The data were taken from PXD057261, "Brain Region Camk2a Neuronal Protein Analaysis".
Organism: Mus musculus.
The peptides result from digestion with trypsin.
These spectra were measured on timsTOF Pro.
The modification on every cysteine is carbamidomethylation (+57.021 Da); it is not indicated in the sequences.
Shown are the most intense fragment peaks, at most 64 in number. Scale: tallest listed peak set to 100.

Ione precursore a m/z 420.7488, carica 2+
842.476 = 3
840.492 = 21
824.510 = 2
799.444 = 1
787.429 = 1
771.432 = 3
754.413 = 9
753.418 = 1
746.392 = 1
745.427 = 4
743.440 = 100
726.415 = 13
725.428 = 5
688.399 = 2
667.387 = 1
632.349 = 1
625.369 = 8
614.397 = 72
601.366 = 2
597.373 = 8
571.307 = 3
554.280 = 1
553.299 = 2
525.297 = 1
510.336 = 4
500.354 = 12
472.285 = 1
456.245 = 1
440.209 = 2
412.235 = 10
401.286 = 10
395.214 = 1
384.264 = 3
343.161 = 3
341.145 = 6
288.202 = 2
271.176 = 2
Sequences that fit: {"PENVLLR": 0.99}
Mods: none | Monoisotopic mass: 839.4865 Da | Matched intensity: 84% | Cleavages seen: 5 of 6 | Protein match: Geranylgeranyl transferase type-2 subunit alpha (Rabggta, Q9JHK4) | Taxon: Mus musculus | Measured neutral mass: 839.483 Da | Cleavage: one end was not made by the enzyme | Residues the ladder does not order: L6-R7
Assignments: 271.176 is y2-NH3; 288.202 is y2; 341.145 is b3; 343.161 is int ENV; 384.264 is y3-NH3; 401.286 is y3; 412.235 is p-NH3²⁺; 440.209 is b4; 456.245 is int ENVL; 500.354 is y4; 553.299 is b5; 597.373 is y5-NH3; 614.397 is y5; 725.428 is y6-H2O; 726.415 is y6-NH3; 743.440 is y6; 840.492 is p